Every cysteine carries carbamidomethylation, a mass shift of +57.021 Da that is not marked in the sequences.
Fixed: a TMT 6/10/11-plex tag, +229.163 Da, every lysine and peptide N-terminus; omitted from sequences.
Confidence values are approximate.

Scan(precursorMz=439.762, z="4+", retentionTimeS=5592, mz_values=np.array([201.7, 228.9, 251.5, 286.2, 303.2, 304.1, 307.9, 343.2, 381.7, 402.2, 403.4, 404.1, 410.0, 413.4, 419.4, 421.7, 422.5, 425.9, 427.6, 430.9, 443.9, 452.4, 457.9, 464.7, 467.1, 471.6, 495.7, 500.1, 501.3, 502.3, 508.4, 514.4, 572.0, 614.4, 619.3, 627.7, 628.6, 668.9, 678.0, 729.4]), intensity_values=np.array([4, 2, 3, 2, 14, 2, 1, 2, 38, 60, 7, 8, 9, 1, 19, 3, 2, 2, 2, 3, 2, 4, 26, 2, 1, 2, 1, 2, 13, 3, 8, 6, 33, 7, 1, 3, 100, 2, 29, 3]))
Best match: FRFPHIDLVVQR
Confidence in the match: firm, 99%
Mods: only the fixed ones | Chemical formula: C80[13C]4H131N22[15N]O18 | Calculated mass: 1755.0147 Da | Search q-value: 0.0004 | Protein match: Protein Niban 1 (NIBAN1, Q9BZQ8) | Protein positions: 427-438 | Residues the ladder does not order: F1-H5, Q11-R12
Assigned peaks: 628.6 [b8++], 402.2 [y3], 381.7 [b7+++], 572.0 [b7++], 678.0 [b9++], 457.9 [b5++], 419.4 [b8+++], 303.2 [y2], 501.3 [y4], 614.4 [y5], 403.4 [y3 isotope], 514.4 [b6++], 201.7 [y3++], 729.4 [y6], 421.7 [y7++], 502.3 [y4 isotope], 668.9 [b9-H2O++]

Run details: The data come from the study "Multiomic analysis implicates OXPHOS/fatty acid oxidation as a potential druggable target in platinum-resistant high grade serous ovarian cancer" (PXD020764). The origin of the sample is Homo sapiens. Conditions of this sample: material: cells; health: high grade serous ovarian cancer; extract: acetyl-lysine peptide enrichment (acetylome); multiplexed conditions: cell line pairs (platinum-sensitive and resistant), carboplatin 8 h, 24 h or vehicle, plus bridge channel. Proteolytic enzyme: trypsin. Spectra from Orbitrap Fusion, fragmentation method CID. Fragments were measured at unit resolution, so match them within 0.5 m/z.